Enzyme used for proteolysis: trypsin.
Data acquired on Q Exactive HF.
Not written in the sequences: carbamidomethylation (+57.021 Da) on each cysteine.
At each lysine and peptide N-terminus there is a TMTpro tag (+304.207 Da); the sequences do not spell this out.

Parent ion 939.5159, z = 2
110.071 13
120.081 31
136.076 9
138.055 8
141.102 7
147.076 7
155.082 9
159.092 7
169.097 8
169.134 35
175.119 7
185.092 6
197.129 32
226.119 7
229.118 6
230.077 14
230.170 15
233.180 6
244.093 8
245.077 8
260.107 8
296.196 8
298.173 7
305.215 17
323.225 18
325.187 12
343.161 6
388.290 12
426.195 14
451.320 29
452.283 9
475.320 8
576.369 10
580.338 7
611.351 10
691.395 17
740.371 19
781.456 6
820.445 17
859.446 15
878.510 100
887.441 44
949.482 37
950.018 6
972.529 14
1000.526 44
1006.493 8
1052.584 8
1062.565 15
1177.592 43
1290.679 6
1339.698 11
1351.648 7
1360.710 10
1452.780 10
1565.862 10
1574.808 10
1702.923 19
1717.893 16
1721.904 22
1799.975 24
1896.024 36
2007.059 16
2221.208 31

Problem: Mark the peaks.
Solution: 451.320: y1, 611.351: y2, 781.456: y4, 878.510: y5, 452.283: b1, 580.338: b3, 740.371: b4, 887.441: b5, 1000.526: b6, 859.446: a5, 972.529: a6, 120.081: immonium F, 305.215: intact tag

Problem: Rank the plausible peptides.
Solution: FGACFIPGLCK
Certainty: high, 99%
Other candidates: none

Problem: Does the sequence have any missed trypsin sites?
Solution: Missed sites: 0.

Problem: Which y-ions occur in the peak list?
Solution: y1, y2, y4 and y5.

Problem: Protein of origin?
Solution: Tectonin beta-propeller repeat containing 2 (Tecpr2, A0ABK0LI88), residues 281 to 291.

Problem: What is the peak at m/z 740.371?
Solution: That peak, m/z 740.371, is b4: the first 4 residues (FGAC), charge 1+.